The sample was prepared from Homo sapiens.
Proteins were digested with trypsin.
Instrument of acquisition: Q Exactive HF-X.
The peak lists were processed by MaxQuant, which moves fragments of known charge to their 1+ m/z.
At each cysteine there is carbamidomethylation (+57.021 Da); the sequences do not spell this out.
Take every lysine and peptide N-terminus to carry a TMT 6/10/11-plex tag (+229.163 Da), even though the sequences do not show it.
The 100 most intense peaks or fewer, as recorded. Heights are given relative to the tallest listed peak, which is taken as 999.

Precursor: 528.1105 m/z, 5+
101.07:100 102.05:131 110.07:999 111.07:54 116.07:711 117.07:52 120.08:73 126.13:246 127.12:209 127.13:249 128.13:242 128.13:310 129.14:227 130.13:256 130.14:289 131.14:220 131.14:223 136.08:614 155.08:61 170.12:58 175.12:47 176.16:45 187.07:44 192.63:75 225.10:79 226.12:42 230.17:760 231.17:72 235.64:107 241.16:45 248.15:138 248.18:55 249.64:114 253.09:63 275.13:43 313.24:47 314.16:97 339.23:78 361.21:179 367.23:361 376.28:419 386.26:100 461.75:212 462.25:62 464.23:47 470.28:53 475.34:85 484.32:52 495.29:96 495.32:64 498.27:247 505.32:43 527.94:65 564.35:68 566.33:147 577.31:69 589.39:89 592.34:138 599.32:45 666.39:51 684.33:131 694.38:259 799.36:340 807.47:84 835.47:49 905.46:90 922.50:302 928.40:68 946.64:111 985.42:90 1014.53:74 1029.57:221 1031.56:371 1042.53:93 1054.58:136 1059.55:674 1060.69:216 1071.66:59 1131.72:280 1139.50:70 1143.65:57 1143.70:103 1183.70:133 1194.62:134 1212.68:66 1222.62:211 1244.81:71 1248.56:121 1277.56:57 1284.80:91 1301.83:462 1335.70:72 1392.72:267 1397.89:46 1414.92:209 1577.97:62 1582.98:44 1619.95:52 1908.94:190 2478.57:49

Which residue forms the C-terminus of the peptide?
Lysine (K)

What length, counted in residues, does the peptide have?
Residues: 17.

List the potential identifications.
1. HQAQIDHYLGLANKNVK, 0.99

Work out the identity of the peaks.
immonium Q (101.07), immonium H (110.07), immonium H M+1 (111.07), reporter (126.13), reporter (127.12), reporter (127.13), reporter (128.13), reporter (128.13), reporter (129.14), reporter (130.13), reporter (130.14), reporter (131.14), reporter (131.14), immonium Y (136.08), DH-CO internal (225.10), tag ion (230.17), tag ion M+1 (231.17), b2++ (248.15), DH internal (253.09), a1 (339.23), b1 (367.23), y1 (376.28), b6++ (461.75), b6++ M+1 (462.25), y2 (475.34), b2 (495.29), b3 (566.33), y3 (589.39), a4 (666.39), b4 (694.38), b5 (807.47), b6-NH3 (905.46), b6 (922.50), y4 (946.64), a7 (1031.56), b7-NH3 (1042.53), b7 (1059.55), y5 (1060.69), y6 (1131.72), a8 (1194.62), b8 (1222.62), y7 (1244.81), y8-NH3 (1284.80), y8 (1301.83), b9 (1335.70), b10 (1392.72), y9-NH3 (1397.89), y9 (1414.92), y10 (1577.97)

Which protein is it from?
Reticulon-4 (RTN4, Q9NQC3), residues 1158 to 1174.